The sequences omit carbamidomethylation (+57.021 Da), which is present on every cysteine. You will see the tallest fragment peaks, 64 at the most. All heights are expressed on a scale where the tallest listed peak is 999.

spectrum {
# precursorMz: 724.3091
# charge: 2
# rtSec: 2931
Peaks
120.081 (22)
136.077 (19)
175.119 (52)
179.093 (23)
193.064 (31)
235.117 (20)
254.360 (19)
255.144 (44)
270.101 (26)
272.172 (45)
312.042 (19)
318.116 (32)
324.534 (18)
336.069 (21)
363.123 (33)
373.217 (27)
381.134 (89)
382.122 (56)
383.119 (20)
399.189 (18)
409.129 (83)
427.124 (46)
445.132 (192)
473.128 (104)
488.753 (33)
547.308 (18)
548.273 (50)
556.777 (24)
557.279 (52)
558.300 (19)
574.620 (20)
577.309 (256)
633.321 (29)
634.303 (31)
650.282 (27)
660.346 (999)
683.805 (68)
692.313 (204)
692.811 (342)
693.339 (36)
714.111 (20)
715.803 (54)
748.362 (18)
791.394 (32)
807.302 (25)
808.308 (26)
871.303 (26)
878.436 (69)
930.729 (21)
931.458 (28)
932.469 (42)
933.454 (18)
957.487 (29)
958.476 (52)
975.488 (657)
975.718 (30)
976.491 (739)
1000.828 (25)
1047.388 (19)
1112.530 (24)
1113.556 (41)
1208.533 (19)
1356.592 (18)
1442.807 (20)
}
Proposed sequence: (fo)-M(ox)CHPSVDGFTPR - 90%
Calculated monoisotopic mass: 1446.6020 Da; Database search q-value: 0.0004; Species: Mus musculus; Residues whose order the peaks leave open: M1-C2, V6-D7, G8-F9
Ion assignments:
120.081  immonium F
175.119  y1
255.144  y2-NH3
272.172  y2
336.069  b2
373.217  y3
399.189  int. PSVD
409.129  b3-CH4SO
445.132  a3
473.128  b3
556.777  y10(2+)
577.309  y5
692.313  precursor-CH4SO(2+)
692.811  precursor-CH4SO(2+) iso1
715.803  precursor-NH3(2+)
791.394  y7
871.303  b7
878.436  y8
957.487  y9-H2O
975.488  y9
976.491  y9 iso1

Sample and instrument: The specimen is from Mus musculus. The study examines how ribosomal protein composition changes with age in mouse brain tissues (cerebellum, hippocampus, cortex) compared with liver. Monosomes and polysomes were isolated at juvenile, young adult and mature adult ages and their proteins quantified by LC-MS/MS. Only one run is present, which appears to be a spectral library acquisition. The peptides come from proteins digested with trypsin. The mass spectrometer was Orbitrap Fusion.